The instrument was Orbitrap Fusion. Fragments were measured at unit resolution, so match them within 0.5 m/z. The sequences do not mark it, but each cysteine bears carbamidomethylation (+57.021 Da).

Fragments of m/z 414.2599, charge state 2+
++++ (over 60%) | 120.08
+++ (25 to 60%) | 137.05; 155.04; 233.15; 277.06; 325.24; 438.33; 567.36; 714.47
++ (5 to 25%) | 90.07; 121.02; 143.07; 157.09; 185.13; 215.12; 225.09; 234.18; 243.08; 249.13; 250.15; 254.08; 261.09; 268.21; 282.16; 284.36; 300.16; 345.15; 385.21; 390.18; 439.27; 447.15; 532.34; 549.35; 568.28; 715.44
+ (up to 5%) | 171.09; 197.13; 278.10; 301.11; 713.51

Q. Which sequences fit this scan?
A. IFELGLK[Label:13C(6)15N(2)] (confidence 0.99)

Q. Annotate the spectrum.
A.
- 120.08: immonium F
- 137.05: y1-H2O
- 155.04: y1
- 233.15: a2
- 243.08: b2-H2O
- 261.09: b2
- 268.21: y2
- 284.36: y5²⁺
- 325.24: y3
- 390.18: b3
- 438.33: y4
- 439.27: y4 iso1
- 532.34: a5
- 549.35: y5-H2O
- 567.36: y5
- 568.28: y5 iso1
- 714.47: y6
- 715.44: y6 iso1